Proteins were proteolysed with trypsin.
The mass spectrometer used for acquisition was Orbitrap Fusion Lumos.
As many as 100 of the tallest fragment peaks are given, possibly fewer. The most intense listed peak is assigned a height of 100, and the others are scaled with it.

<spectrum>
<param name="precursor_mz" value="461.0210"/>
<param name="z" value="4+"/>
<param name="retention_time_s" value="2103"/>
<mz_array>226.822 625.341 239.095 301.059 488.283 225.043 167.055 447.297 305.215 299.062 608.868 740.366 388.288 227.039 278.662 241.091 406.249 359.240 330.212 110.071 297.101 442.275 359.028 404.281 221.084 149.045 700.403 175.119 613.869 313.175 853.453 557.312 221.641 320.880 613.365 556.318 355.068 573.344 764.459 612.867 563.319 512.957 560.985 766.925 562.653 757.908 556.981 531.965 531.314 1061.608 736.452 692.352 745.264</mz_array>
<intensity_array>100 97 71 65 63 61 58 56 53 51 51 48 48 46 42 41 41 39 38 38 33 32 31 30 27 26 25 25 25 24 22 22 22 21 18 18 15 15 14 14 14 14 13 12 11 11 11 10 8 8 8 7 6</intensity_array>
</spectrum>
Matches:
- [TMTpro]-HNK[TMTpro]LDHEIAR, 99%
Modifications: a TMTpro tag on the N-terminus and a TMTpro tag on K3
Elemental formula: C68[13C]14H135N21[15N]4O22
Calculated mass: 1840.0565 Da
Explained intensity: 40%
Bond coverage: 8 of 9
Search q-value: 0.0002
Measured neutral mass: 1840.055 Da
Explained peaks:
- Imm-H, 110.07
- y1, 175.12
- b1++, 221.64
- b2++, 278.66
- cleaved tag, 305.22
- y5++, 313.18
- b3+++, 330.21
- y3, 359.24
- b5+++, 406.25
- b1, 442.28
- y4, 488.28
- b2, 556.32
- b5++, 608.87
- y5, 625.34
- y9++, 700.40
- y6, 740.37
- y7, 853.45